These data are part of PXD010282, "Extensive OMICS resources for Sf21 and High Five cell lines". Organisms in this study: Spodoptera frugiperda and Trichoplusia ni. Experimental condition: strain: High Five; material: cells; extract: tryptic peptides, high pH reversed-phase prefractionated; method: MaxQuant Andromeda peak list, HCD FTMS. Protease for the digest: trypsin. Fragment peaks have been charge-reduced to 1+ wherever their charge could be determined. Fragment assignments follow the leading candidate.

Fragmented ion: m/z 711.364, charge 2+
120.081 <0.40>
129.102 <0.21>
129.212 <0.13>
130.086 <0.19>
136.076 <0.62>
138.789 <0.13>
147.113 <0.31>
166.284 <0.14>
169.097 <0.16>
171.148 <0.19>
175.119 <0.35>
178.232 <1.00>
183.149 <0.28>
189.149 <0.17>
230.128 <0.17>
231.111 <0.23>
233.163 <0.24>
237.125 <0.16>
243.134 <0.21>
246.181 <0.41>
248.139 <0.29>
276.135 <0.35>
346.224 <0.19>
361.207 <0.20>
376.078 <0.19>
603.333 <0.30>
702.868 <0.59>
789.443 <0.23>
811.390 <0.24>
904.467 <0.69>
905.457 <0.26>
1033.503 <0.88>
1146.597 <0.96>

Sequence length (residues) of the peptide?
Peptide length = 12 residues.

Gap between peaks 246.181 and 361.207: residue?
A difference of 115.026 is observed; it matches aspartate (D), residue mass 115.027.

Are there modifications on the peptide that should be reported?
No, nothing to report.

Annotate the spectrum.
| m/z | ion |
|---|---|
| 147.113 | y1 |
| 246.181 | y2 |
| 361.207 | y3 |
| 603.333 | y5 |
| 789.443 | y7 |
| 904.467 | y8 |
| 1033.503 | y9 |
| 1146.597 | y10 |
| 276.135 | b2 |
| 129.102 | y1-H2O |
| 130.086 | y1-NH3 |
| 248.139 | a2 |
| 243.134 | internal-LE |
| 120.081 | immonium F |

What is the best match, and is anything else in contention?
1. QFLEDSVLEDVK (very high, 99%)